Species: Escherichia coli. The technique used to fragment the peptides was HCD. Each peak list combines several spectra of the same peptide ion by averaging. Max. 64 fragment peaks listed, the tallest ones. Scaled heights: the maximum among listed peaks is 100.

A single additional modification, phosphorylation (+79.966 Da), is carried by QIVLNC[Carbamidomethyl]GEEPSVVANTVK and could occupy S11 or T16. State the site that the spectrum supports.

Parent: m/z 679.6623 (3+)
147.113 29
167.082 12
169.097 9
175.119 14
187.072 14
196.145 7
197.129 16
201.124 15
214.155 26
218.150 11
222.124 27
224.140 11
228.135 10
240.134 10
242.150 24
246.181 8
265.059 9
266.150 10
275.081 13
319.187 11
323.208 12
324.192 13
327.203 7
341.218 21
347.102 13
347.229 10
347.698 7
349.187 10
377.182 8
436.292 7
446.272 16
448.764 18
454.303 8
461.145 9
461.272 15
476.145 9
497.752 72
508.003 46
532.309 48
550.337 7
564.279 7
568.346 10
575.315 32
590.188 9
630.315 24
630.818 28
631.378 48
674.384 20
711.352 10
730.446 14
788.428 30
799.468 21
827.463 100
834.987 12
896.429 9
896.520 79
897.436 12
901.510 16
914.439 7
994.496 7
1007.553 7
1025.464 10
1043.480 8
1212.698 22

With the modification on S11 there is a fit to y4 at 461.272, y5 at 532.309 and y6 at 631.378; with it on T16 there is not. The peptide is QIVLNC[Carbamidomethyl]GEEPS[Phospho]VVANTVK; the site is S11.

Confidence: 99%
Peaks accounted for: y1 = 147.113; internal-GE = 187.072; internal-TV = 201.124; a2 = 214.155; b2-H2O = 224.140; internal-LN = 228.135; b2 = 242.150; y2 = 246.181; internal-PS[Phospho] = 265.059; internal-NC[Carbamidomethyl] = 275.081; b3-H2O = 323.208; b3-NH3 = 324.192; internal-VLN = 327.203; b3 = 341.218; internal-C[Carbamidomethyl]GE = 347.102; y3 = 347.229; b4-H2O = 436.292; y9-H3PO4²⁺ = 448.764; b4 = 454.303; internal-NC[Carbamidomethyl]GE = 461.145; y4 = 461.272; internal-C[Carbamidomethyl]GEE = 476.145; y9²⁺ = 497.752; y5 = 532.309; b5-H2O = 550.337; b5 = 568.346; y6 = 631.378; b6-NH3 = 711.352; y7 = 730.446; y8-H3PO4 = 799.468; b8-H2O = 896.429; y9-H3PO4 = 896.520; y8 = 897.436; b8 = 914.439; y9 = 994.496; b9-H2O = 1025.464; b9 = 1043.480